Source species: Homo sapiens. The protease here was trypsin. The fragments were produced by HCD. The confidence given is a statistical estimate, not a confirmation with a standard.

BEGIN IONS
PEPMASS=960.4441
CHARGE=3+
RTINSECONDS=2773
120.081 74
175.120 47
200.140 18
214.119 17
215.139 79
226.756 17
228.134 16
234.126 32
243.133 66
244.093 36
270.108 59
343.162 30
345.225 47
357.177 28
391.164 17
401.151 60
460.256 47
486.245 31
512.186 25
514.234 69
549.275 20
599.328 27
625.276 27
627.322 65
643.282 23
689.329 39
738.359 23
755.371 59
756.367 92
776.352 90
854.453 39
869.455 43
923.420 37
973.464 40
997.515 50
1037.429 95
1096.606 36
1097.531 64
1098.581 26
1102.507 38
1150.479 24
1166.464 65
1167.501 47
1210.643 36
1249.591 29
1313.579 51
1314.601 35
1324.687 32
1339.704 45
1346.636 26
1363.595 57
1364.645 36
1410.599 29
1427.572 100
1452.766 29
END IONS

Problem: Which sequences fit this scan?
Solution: IEPGDMLLQVNEINFENM[Oxidation]SNDDAVR (prob. 0.99)

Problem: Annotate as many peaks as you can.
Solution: imm(F) at 120.081, y1 at 175.120, QV-CO internal at 200.140, VN internal at 214.119, a2 at 215.139, QV internal at 228.134, b2 at 243.133, NE internal at 244.093, PGD internal at 270.108, VNE internal at 343.162, y3 at 345.225, NEI internal at 357.177, NFE internal at 391.164, PGDM internal at 401.151, y4 at 460.256, PGDML internal at 514.234, b6-H2O at 625.276, PGDMLL internal at 627.322, b6 at 643.282, y6 at 689.329, b7-H2O at 738.359, b7 at 756.367, y7 at 776.352, b8 at 869.455, b9 at 997.515, y9 at 1037.429, y10 at 1166.464, b11 at 1210.643, y12-CH4SO at 1363.595, y12 at 1427.572, b13 at 1452.766

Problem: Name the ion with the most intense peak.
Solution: m/z 1427.572: y12, the last 12 residues (NFENMSNDDAVR), charge 1+.

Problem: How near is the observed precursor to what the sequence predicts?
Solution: -0.3 ppm, based on a calculated m/z of 960.4444.